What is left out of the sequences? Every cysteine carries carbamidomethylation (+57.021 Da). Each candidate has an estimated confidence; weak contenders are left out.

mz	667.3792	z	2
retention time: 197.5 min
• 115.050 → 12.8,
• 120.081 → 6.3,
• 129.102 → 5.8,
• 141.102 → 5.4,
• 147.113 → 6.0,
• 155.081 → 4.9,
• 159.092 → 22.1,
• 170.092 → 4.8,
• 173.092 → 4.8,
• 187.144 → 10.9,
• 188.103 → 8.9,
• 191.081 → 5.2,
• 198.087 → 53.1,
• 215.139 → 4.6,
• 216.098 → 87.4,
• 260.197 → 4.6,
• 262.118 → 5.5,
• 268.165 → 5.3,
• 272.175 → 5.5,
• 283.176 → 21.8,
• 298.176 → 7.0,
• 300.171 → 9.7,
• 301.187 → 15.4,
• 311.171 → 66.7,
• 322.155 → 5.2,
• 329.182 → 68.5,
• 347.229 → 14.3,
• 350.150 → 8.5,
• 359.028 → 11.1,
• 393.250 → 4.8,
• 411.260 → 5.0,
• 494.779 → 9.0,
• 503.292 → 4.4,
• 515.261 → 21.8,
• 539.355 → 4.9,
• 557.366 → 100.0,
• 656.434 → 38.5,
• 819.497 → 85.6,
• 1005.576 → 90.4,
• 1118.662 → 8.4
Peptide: [Carbamyl]-ATLWYVPLSLK
Match confidence: 99%
PTMs: carbamylation on the N-terminus
Elemental formula: C65H100N14O16
Mass error: -0.2 ppm
Intensity explained: 91%
Cleavages seen: 9 of 10
Order taken from the database: P7-L8
Assignments: 147.113 y1, 260.197 y2, 347.229 y3, 557.366 y5, 656.434 y6, 819.497 y7, 1005.576 y8, 503.292 y8²⁺, 1118.662 y9, 115.050 b1, 216.098 b2, 329.182 b3, 515.261 b4, 129.102 y1-H2O, 539.355 y5-H2O, 494.779 y8-NH3²⁺, 198.087 b2-H2O, 311.171 b3-H2O, 188.103 a2, 301.187 a3, 187.144 int. TL-CO, 215.139 int. TL, 272.175 int. LW-CO, 298.176 int. PLS, 300.171 int. LW, 322.155 int. WY-CO, 350.150 int. WY, 411.260 int. PLSL, 159.092 W immonium

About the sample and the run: organism=Homo sapiens. Recorded for this sample: material: cells; strain: 143B.TK- and its rho0 derivative (mixed); method: SILAC labelling, Q Exactive; silac mix: rho0 cells versus parental 143B.TK- cells. The digesting enzyme was trypsin. Fragmentation technique: HCD.